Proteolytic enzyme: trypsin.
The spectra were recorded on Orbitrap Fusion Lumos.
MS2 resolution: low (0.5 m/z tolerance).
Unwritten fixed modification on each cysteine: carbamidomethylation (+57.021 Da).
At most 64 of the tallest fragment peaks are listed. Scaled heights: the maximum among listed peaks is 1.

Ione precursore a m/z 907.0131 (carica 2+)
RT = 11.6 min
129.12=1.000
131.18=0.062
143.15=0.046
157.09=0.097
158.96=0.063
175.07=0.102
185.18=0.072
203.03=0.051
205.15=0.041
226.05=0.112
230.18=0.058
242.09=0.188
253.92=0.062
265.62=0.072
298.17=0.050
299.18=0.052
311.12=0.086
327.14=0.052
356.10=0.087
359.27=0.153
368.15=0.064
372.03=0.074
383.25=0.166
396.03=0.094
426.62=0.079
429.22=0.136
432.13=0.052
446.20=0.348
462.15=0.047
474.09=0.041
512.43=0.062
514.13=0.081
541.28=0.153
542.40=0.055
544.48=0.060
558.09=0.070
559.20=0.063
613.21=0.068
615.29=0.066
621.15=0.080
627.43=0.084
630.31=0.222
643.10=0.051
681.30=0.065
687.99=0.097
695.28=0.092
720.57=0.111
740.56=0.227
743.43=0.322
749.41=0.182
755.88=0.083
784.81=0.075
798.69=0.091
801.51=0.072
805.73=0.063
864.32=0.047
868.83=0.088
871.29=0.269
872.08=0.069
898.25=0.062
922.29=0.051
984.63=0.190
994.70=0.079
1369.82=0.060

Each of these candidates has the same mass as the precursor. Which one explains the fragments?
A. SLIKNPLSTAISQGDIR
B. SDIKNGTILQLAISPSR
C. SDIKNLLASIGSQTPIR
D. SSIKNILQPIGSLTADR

B, i.e. SDIKNGTILQLAISPSR. Matches among the b and y ions: 2 for A, 15 for B, 8 for C and 3 for D.

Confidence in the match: almost certain
Ion assignments:
| m/z | ion |
|---|---|
| 157.09 | y_1-H2O |
| 175.07 | y_1 or a_2 |
| 203.03 | b_2 |
| 298.17 | b_3-H2O |
| 359.27 | y_3 |
| 429.22 | y_4-NH3 |
| 446.20 | y_4 |
| 541.28 | b_5-NH3 or y_5-H2O |
| 613.21 | y_6-NH3 |
| 615.29 | b_6 |
| 630.31 | y_6 |
| 740.56 | y_14-H2O(2+) |
| 743.43 | y_7 |
| 749.41 | y_14(2+) |
| 801.51 | a_8 |
| 984.63 | y_9 |
| 1369.82 | y_13 |